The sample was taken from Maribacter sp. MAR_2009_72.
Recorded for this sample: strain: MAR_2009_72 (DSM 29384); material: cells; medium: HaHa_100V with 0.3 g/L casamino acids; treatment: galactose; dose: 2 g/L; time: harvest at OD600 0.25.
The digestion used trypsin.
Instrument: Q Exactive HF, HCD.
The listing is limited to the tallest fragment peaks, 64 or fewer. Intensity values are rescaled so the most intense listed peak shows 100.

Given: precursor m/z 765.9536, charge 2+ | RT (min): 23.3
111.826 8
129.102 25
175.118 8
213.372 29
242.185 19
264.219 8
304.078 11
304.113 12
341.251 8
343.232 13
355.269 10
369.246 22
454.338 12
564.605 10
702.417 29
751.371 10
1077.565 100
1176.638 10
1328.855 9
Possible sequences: {"IKIVPTKPYSTQR": 0.90}
Molecular formula: C70H119N19O19; Mass error: -0.2 ppm; Residues whose order the peaks leave open: I1-K2, P5-K7, P8-Q12
Assignments: y1 (175.12), b2 (242.19), KIV internal (341.25), b3 (355.27), b4 (454.34), y6 (751.37), y9 (1077.57), y10 (1176.64)